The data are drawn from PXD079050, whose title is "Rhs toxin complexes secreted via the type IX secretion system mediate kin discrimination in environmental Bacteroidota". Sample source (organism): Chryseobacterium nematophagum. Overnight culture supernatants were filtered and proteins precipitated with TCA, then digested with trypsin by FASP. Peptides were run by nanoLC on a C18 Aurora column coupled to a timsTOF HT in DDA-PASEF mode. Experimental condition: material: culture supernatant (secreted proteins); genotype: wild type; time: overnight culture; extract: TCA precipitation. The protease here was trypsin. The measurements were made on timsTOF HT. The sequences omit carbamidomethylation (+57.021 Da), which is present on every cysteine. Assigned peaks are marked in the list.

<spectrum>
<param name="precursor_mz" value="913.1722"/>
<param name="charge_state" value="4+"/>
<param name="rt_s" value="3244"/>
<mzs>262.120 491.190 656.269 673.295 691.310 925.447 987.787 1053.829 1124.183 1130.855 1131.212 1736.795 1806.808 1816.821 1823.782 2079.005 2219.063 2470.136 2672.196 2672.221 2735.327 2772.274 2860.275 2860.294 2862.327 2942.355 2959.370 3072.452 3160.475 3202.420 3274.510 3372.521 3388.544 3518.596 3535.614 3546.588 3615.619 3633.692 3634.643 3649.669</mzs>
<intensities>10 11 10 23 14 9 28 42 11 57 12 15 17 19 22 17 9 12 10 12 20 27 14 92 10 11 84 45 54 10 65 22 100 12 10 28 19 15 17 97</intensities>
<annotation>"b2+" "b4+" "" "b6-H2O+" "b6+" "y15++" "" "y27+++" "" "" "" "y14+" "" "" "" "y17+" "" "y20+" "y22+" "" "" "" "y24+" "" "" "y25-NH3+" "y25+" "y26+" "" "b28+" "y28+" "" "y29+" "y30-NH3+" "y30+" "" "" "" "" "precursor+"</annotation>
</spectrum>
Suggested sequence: NFNDSIVSTSDEDFKTLAHAFKDNNFEDCIR - 90%
Mods: only the fixed ones
Calculated monoisotopic mass: 3648.6427 Da
Mass error: +4.7 ppm
Bond coverage: 13 of 30
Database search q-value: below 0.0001
Protein match: DUF4919 domain-containing protein (D1632_02610, A0A3M7LFJ0)
Organism: Chryseobacterium nematophagum
Measured neutral mass: 3648.660 Da
Order not shown by the fragments: S8-T9, S10-D11, E12-F14, K15-T16, A18-D28, C29-R31